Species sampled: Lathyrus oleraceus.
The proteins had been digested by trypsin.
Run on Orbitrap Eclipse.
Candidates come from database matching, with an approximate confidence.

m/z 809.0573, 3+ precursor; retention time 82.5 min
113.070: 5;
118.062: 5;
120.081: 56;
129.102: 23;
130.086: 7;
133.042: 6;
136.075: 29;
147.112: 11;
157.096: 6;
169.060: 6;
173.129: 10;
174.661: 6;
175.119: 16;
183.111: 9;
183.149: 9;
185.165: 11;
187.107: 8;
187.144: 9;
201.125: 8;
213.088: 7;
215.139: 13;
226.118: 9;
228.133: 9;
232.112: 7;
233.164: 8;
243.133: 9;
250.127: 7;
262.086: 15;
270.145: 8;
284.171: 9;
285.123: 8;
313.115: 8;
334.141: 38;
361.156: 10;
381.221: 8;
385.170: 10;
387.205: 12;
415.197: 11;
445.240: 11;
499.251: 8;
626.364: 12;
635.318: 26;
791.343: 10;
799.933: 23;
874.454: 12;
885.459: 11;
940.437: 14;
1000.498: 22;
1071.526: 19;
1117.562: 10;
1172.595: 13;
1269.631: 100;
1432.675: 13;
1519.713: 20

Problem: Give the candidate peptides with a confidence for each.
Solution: {"EGFVLTC(cam)VSYPTADC(cam)VIQTHK": 0.99}

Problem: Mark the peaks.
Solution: imm(F) at 120.081; y1-18 at 129.102; y1-17 at 130.086; imm(C(cam)) at 133.042; imm(Y) at 136.075; y1 at 147.112; b2-18 at 169.060; internal-VS at 187.107; internal-LT-28 at 187.144; internal-LT at 215.139; internal-TC(cam) at 262.086; internal-PTA at 270.145; y2 at 284.171; b3 at 334.141; internal-TC(cam)V at 361.156; internal-PTAD at 385.170; b4-18 at 415.197; y5 at 626.364; y11^2 at 635.318; y7 at 885.459; y16^2 at 940.437; y8 at 1000.498; y9 at 1071.526; y10 at 1172.595; y11 at 1269.631; y12 at 1432.675; y13 at 1519.713

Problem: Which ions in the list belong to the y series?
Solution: y1, y2, y5, y7, y8, y9, y10, y11, y12, y13 and y16.

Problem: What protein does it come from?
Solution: Ferredoxin (KIW84_074410, A0A9D4VU09, Pisum sativum), residues 130 to 150.